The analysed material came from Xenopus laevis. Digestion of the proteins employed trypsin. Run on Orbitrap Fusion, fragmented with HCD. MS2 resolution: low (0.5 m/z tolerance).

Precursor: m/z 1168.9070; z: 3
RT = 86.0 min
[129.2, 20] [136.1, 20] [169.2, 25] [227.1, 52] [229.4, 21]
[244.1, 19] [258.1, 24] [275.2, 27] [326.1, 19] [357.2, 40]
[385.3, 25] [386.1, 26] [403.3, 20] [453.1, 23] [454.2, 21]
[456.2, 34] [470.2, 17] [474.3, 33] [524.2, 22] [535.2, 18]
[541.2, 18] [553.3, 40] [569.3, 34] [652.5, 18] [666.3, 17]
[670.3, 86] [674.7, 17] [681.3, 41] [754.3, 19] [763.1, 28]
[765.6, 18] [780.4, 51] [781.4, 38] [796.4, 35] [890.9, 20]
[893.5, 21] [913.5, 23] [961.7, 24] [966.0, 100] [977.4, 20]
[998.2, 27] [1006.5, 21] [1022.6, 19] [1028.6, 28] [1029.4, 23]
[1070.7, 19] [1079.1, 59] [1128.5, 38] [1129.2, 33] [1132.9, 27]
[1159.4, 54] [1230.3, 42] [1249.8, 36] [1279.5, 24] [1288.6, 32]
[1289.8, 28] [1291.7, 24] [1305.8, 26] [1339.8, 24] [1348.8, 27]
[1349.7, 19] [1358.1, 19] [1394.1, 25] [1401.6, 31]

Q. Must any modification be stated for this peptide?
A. None to report.

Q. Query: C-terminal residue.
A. Lysine (K).

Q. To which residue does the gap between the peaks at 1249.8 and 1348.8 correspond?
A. Taking the difference yields 99.0, in agreement with valine (V), residue mass 99.1.

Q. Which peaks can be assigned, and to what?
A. y2 +QK = 275.2; y3 +Q = 403.3; y4 +A = 474.3; y6 +PV = 670.3; y8 +DQ = 913.5; y9 +D = 1028.6; y10 +M = 1159.4; y11 +E = 1288.6; y12 +L = 1401.6; y17^2 = 966.0; y19^2 +PE = 1079.1; y20^2 +V = 1128.5; b3 +VEQ = 357.2; b4 +V = 456.2; b5 +L = 569.3; b6 +P = 666.3; b7 +V = 765.6; b9 +EQ = 1022.6; b11 +VQ = 1249.8; b12 +V = 1348.8; y2-NH3 = 258.1; y3-NH3 = 386.1; y6-H2O = 652.5; y7-H2O = 780.4; b22-H2O^2 = 1230.3; y9 M+1 = 1029.4; y11 M+1 = 1289.8; b12 M+1 = 1349.7

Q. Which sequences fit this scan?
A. VEQVLPVEQVQVPEPESSELEMDDQPVAQQK
Probability correct: 99%

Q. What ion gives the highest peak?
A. m/z 966.0 is labelled y17^2, which refers to the last 17 residues (PESSELEMDDQPVAQQK), charge 2+.

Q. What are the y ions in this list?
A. y2, y3, y4, y6, y8, y9, y10, y11, y12, y17, y19 and y20.

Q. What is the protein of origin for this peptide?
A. Uncharacterized protein LOC735156 isoform X1 (dlgap5.L, A0A8J1LF02), residues 708 to 738.

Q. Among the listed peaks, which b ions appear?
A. b3, b4, b5, b6, b7, b9, b11 and b12.